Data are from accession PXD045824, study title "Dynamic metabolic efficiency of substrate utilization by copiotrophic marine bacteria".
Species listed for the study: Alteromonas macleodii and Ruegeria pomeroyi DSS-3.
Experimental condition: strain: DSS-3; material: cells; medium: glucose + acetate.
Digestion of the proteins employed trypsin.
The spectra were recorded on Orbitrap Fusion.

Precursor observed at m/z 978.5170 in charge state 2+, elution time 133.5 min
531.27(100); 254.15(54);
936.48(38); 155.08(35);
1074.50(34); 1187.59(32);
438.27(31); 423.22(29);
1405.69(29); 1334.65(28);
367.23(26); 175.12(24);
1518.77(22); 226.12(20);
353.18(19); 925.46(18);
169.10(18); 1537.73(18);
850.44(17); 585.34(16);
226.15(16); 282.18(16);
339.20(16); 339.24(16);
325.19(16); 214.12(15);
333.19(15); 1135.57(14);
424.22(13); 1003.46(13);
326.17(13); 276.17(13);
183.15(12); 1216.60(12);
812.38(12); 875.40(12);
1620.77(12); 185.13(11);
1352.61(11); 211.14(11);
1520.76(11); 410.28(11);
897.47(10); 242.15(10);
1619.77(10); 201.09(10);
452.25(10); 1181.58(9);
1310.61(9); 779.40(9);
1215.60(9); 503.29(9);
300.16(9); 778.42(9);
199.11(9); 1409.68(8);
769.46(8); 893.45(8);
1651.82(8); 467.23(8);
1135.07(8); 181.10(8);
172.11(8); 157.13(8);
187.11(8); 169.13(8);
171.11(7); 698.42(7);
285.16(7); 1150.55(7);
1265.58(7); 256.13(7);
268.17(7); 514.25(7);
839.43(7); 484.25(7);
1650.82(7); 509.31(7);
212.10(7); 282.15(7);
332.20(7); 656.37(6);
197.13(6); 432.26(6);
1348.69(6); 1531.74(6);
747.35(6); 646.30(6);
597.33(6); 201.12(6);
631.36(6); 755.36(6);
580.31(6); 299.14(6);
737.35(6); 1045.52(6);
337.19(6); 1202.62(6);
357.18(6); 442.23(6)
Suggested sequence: ALPGVIAFIAQQTDPMQR
Probability correct: 90%
Mods: none; Share of listed intensity explained: 39%; Bonds covered: 14 of 17; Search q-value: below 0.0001; From protein: Orc1-like AAA ATPase domain-containing protein (SPOA0203, Q5LL26); Residues: 847-864; Observed mass: 1955.019 Da; Residues whose order the peaks leave open: A1-L2, P15-Q17
Identified fragments: a2 at 157.13 | y1 at 175.12 | b2 at 185.13 | internal-PGV at 254.15 | internal-LPG at 268.17 | b3 at 282.18 | internal-IAF at 332.20 | b4 at 339.20 | internal-LPGV at 367.23 | b5 at 438.27 | y4-NH3 at 514.25 | y4 at 531.27 | internal-PGVIAF at 585.34 | y5 at 646.30 | y6 at 747.35 | b8 at 769.46 | y7 at 875.40 | y8 at 1003.46 | y9 at 1074.50 | y10 at 1187.59 | y11 at 1334.65 | y12 at 1405.69 | y13 at 1518.77